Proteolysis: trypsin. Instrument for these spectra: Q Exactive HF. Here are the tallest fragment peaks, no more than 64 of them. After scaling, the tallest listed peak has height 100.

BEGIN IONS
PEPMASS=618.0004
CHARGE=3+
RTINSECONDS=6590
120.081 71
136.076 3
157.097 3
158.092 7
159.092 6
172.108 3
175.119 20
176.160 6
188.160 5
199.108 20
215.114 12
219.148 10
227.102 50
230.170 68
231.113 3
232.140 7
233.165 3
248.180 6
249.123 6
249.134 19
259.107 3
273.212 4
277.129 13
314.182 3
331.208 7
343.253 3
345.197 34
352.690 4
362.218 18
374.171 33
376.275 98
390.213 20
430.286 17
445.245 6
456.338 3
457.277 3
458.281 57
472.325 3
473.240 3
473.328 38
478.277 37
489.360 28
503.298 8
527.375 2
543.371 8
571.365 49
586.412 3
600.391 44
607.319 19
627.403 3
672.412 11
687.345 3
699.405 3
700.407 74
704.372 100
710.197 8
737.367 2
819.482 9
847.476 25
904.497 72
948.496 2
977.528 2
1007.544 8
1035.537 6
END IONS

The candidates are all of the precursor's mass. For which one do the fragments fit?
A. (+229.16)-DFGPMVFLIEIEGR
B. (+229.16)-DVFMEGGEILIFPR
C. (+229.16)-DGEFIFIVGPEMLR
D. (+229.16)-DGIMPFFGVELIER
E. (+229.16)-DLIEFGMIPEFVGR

The answer is E, (+229.16)-DLIEFGMIPEFVGR. Ion types: b and y; matched: 3 for A, 2 for B, 2 for C, 2 for D and 15 for E.

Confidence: confident, 99%
Explained peaks: 120.08 = Imm-F; 157.10 = internal VG; 158.09 = y1-NH3+; 175.12 = y1+; 199.11 = internal PE-CO; 215.11 = y2-NH3+; 227.10 = internal PE; 230.17 = intact tag; 232.14 = y2+; 314.18 = y3-NH3+; 331.21 = y3+; 345.20 = b1+; 352.69 = y6++; 374.17 = internal PEF; 430.29 = a2+; 458.28 = b2+; 473.24 = internal PEFV; 478.28 = y4+; 543.37 = a3+; 571.37 = b3+; 607.32 = y5+; 672.41 = a4+; 687.35 = y6-NH3+; 700.41 = b4+; 704.37 = y6+; 819.48 = a5+; 847.48 = b5+; 904.50 = b6+; 948.50 = y8+; 1007.54 = a7+; 1035.54 = b7+